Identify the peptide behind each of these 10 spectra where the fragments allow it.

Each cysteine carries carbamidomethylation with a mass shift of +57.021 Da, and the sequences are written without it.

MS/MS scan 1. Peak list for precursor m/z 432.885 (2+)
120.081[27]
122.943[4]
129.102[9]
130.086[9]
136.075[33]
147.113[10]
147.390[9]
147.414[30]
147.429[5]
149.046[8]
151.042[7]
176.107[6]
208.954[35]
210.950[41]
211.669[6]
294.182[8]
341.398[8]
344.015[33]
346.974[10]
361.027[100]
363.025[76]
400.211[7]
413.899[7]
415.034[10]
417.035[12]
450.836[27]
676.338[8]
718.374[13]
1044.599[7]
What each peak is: nothing assigned
Putative IDs: not identified
Neutral mass: 863.755 Da

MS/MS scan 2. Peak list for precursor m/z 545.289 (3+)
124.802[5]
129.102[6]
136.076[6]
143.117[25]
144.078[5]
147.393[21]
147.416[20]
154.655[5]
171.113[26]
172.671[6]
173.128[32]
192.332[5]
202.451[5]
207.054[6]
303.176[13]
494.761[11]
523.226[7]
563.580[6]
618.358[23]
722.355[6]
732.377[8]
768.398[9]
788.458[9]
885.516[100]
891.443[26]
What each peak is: 618.358 is y6 | 788.458 is y8 +AV | 885.516 is y9 +P | 732.377 is y14^2+ | 171.113 is b2 +VA | 129.102 is y1-H2O | 143.117 is a2 | 136.076 is Imm-Y
Putative IDs:
- VAGTEYQPAVASANKK [90%]
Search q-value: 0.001
Neutral mass: 1632.845 Da

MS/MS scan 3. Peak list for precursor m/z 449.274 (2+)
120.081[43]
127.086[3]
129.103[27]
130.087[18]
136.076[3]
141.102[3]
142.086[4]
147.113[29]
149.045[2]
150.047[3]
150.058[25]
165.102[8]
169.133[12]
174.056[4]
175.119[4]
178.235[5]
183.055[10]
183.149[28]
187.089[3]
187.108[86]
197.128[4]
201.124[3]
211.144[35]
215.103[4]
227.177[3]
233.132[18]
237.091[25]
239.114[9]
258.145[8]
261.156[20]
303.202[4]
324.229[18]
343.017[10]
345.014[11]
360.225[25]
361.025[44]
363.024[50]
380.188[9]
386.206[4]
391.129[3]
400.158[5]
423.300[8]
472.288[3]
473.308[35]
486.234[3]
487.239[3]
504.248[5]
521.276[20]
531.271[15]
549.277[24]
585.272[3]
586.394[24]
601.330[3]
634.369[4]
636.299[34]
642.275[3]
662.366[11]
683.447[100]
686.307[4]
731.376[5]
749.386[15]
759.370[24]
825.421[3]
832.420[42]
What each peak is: 147.113 is y1 +K | 261.156 is y2 +N | 360.225 is y3 +V | 473.308 is y4 +I | 586.394 is y5 +L | 683.447 is y6 +P | 215.103 is b2 +DV | 129.103 is y1-H2O | 130.087 is y1-NH3 | 187.108 is a2 | 324.229 is internal PLI | 423.300 is internal VPLI
Putative IDs:
- DVPLIVNK [95%]
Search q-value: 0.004
Protein match: PiggyBac transposable element-derived protein 4-like isoform X1 (LOC113494136, A0A7E5VIF9)
Taxon: Trichoplusia ni
Neutral mass: 896.533 Da

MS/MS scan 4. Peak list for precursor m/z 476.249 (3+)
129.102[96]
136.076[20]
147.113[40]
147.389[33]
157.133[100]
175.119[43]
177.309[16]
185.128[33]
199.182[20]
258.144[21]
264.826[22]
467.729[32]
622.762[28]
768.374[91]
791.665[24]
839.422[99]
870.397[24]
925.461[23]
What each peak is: nothing assigned
Putative IDs: unidentified
Neutral mass: 1425.725 Da

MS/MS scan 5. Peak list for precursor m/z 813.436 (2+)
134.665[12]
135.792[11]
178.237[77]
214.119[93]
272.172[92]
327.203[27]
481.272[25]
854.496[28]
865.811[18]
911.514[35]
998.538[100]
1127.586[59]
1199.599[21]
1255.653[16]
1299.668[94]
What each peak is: 1299.668 is y10 | 214.119 is b2 +VN | 327.203 is b3 +I
Putative IDs:
- VNIFKNLDRDTYK [60%]
Neutral mass: 1624.857 Da

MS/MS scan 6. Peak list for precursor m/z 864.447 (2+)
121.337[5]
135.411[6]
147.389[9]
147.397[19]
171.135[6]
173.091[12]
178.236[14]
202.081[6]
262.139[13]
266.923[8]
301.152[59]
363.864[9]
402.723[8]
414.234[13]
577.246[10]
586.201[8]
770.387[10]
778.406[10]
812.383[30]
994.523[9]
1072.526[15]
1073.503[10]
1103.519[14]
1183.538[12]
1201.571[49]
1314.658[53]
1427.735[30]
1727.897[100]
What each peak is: nothing assigned
Putative IDs: unassigned
Neutral mass: 1726.879 Da

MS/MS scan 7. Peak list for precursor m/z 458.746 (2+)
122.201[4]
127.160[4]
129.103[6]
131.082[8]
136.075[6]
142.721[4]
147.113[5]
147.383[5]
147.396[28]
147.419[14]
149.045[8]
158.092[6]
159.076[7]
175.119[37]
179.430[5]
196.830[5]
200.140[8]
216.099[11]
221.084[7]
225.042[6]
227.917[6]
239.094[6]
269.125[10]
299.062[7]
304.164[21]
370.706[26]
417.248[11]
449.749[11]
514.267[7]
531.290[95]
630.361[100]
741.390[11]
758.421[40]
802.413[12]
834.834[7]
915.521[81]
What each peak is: 175.119 is y1 +R | 304.164 is y2 +E | 417.248 is y3 +I | 531.290 is y4 +N | 630.361 is y5 +V | 758.421 is y6 +Q | 159.076 is b2 +AS | 158.092 is y1-NH3 | 514.267 is y4-NH3 | 741.390 is y6-NH3 | 370.706 is y6-H2O^2+ | 269.125 is b3-H2O | 131.082 is a2 | 216.099 is internal SQ
Putative IDs:
- ASQVNIER [98%]
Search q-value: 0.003
Neutral mass: 915.477 Da

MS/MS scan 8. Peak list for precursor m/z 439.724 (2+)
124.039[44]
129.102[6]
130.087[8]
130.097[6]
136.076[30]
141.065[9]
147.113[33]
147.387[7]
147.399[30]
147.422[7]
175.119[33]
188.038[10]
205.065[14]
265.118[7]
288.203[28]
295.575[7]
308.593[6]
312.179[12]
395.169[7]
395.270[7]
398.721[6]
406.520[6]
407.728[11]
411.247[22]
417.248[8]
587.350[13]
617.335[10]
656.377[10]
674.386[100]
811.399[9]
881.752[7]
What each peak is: 175.119 is y1 +R | 288.203 is y2 +I | 417.248 is y3 +E | 587.350 is y5 +GI | 674.386 is y6 +S | 205.065 is b2 +GM[+15.9949] | 656.377 is y6-H2O | 141.065 is b2-CH4SO | 407.728 is p-CH4SO^2+
Putative IDs:
- GM[+15.9949]SGIEIR [90%]
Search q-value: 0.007
Protein match: Collagen alpha-1(IV) chain (LOC113501211, A0A7E5WD26)
Taxon: Trichoplusia ni
Neutral mass: 877.433 Da

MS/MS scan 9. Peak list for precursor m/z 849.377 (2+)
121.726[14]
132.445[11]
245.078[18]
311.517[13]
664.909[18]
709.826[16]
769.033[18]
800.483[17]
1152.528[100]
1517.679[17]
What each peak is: 1152.528 is y10 | 245.078 is b2 +ED
Putative IDs:
- EDMGITTSQNNMTQK [60%]
Neutral mass: 1696.739 Da

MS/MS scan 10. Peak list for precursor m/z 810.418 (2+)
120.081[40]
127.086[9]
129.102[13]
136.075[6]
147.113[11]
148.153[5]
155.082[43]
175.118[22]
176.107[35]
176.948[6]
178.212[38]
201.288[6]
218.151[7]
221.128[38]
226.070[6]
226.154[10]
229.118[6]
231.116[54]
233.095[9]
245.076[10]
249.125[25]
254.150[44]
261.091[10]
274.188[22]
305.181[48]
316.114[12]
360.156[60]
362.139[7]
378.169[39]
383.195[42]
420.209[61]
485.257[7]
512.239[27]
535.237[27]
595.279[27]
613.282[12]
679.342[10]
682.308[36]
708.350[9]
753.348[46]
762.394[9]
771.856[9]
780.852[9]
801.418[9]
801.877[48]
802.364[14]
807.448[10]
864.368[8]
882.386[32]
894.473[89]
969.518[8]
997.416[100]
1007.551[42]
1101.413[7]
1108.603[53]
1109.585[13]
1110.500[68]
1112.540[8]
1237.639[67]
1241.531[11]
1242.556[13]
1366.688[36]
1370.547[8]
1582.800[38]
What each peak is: nothing assigned
Putative IDs: no peptide assigned
Neutral mass: 1618.821 Da

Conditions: Organisms in this study: Spodoptera frugiperda and Trichoplusia ni. Enzyme: trypsin. Charge deconvolution was applied to those fragments whose charge was readable.